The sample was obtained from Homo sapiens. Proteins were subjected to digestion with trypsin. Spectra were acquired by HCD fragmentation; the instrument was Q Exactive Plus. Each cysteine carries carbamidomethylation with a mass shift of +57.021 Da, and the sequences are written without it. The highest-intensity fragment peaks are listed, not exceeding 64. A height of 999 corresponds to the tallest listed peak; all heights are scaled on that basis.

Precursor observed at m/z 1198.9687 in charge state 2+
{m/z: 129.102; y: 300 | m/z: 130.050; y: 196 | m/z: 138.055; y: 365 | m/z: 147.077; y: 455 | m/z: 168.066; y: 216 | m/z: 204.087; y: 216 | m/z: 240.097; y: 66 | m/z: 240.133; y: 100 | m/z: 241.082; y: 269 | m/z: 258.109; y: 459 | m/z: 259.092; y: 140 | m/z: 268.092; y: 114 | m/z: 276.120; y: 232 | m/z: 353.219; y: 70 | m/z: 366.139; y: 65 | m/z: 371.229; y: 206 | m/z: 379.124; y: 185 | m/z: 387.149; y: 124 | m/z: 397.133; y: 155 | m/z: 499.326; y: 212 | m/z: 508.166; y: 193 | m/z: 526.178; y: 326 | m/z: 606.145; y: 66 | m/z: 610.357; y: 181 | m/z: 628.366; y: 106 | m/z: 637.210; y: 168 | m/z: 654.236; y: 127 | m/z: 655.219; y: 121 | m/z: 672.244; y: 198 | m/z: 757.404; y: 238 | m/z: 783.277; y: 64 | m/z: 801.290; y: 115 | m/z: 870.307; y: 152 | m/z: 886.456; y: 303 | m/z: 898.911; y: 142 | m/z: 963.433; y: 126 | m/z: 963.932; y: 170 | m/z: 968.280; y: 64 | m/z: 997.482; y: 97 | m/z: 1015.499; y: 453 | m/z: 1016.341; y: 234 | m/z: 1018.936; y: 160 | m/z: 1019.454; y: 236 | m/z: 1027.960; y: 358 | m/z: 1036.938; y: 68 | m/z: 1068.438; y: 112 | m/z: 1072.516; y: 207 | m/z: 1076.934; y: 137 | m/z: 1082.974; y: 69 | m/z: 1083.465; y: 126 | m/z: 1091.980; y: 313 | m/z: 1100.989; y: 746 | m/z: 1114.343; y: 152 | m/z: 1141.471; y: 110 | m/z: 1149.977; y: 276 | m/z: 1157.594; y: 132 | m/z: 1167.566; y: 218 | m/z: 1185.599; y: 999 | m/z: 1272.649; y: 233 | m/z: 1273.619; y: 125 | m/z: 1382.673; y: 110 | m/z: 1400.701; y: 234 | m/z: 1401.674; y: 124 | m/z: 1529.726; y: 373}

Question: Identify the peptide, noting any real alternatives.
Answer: KLEKEEEEGISQES(+79.97)S(+79.97)EEEQ [almost certain]

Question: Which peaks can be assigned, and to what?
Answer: b10 1185.599; y2-H2O 258.109; y1 147.077; b8 1015.499; b13 1529.726; b7 886.456; precursor-H3PO4²⁺ 1149.977; b6 757.404; b12 1400.701; b11 1272.649; y2 276.120; b4 499.326; b9 1072.516; b3 371.229; y1-NH3 130.050; b5-H2O 610.357; y2-NH3 259.092; b18-H3PO4²⁺ 1076.934; y3-H2O 387.149; b12-H2O 1382.673; b5 628.366; b8-H2O 997.482; b3-H2O 353.219

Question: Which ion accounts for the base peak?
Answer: The peak at m/z 1185.599 is the ion b10, which here means the first 10 residues (KLEKEEEEGI), charge 1+.